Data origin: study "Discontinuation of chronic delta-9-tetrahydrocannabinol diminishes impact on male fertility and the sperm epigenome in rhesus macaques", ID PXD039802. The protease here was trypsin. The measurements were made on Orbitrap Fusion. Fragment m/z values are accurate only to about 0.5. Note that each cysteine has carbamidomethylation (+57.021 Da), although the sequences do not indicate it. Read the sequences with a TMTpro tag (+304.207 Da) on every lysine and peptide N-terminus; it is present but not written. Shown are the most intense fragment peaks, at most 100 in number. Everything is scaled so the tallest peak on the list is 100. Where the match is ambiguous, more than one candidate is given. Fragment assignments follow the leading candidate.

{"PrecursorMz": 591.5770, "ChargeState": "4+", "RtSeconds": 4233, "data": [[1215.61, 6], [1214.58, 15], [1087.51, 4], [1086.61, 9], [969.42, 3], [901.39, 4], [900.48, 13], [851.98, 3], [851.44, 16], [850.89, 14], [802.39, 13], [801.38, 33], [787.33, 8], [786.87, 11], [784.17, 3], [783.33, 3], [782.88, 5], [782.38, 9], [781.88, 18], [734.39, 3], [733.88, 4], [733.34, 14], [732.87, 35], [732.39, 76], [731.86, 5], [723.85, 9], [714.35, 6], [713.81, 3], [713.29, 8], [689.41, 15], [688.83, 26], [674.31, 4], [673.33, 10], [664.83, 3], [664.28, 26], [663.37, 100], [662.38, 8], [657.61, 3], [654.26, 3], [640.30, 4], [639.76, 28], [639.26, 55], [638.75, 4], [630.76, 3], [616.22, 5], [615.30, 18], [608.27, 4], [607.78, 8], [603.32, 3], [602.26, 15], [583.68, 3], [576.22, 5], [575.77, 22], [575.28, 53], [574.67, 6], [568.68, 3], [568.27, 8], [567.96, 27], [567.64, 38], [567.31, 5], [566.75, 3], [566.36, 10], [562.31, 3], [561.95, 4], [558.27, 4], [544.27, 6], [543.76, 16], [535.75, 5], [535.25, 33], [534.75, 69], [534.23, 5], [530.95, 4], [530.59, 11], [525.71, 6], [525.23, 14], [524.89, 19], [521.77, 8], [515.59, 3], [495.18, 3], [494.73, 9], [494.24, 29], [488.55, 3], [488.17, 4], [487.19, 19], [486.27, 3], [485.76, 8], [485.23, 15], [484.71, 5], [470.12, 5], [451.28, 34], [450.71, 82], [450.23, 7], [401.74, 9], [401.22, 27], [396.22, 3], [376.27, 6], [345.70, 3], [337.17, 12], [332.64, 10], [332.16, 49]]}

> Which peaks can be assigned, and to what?
451.28 (y1 +K); 566.36 (y2 +D); 663.37 (y3 +P); 332.16 (y3^2+); 575.28 (y7^2+); 639.26 (y8^2+ +Q); 688.83 (y9^2+ +V); 732.39 (y10^2+ +S); 781.88 (y11^2+ +V); 376.27 (b1 +A); 602.26 (b3 +PE); 673.33 (b4 +A); 801.38 (b5 +Q); 900.48 (b6 +V); 1086.61 (b8 +SV); 543.76 (b8^2+); 1214.58 (b9 +Q); 607.78 (b9^2+); 713.29 (b11^2+ +PN); 786.87 (b12^2+ +F); 851.44 (b13^2+ +Q); 534.75 (b8-H2O^2+); 603.32 (b3 isotope); 664.28 (y3 isotope); 674.31 (b4 isotope); 802.39 (b5 isotope); 901.39 (b6 isotope); 1087.51 (b8 isotope); 1215.61 (b9 isotope)

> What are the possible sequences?
  APEAQVSVQPNFQPDK, high, 99%

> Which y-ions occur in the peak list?
y1, y2, y3, y7, y8, y9, y10 and y11.